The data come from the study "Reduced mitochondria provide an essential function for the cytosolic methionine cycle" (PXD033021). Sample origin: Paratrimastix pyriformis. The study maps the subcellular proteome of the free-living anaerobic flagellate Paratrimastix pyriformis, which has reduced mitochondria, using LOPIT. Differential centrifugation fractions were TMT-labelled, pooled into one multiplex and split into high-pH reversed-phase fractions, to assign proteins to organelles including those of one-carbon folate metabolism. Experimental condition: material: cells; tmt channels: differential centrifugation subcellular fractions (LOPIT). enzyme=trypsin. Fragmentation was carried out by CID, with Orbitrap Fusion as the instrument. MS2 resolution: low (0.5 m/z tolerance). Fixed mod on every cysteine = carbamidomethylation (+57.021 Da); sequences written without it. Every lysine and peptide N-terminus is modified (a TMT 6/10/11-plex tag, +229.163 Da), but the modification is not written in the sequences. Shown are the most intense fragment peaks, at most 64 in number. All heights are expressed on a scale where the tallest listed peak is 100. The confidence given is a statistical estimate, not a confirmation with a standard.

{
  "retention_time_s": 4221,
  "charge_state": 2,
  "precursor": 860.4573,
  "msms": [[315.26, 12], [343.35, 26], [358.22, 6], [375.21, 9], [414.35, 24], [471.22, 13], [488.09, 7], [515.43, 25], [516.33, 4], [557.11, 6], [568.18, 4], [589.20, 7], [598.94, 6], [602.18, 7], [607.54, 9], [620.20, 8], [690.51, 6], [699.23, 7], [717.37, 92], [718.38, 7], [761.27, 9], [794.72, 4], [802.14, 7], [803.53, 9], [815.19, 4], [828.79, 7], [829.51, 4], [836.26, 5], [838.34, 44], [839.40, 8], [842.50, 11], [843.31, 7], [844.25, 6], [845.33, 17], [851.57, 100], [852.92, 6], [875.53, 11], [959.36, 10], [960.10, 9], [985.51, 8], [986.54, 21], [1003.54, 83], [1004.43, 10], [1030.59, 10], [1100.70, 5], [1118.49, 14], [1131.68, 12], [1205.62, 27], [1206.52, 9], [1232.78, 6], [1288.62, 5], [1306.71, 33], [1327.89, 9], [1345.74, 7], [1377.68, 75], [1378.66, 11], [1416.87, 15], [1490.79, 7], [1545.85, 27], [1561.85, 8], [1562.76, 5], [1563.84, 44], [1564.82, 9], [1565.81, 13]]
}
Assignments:
ion	m/z
y3	375.21
y6	690.51
y8	875.53
y9	1003.54
y10	1118.49
y11	1205.62
y12	1306.71
y13	1377.68
b1	343.35
b2	414.35
b3	515.43
b5	717.37
b8	1030.59
b9	1131.68
b10	1232.78
b11	1345.74
b12	1416.87
b13	1545.85
y3-NH3	358.22
y4-NH3	471.22
y9-H2O	985.51
y9-NH3	986.54
y10-H2O	1100.70
y12-H2O	1288.62
a1	315.26
p-H2O++	851.57
b3 iso1	516.33
b5 iso1	718.38
y9 iso1	1004.43
y11 iso1	1206.52
y13 iso1	1378.66
Shortlist:
1) IATSDQNATTLAER (99%)
Chemical formula: C68[13C]4H123N20[15N]O27
Matched intensity: 69%
Backbone bonds with an ion: 12 of 13
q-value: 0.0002
From protein: E3 ubiquitin protein ligase (PAPYR_3545, A0ABQ8UPF6)
Order taken from the database: N7-A8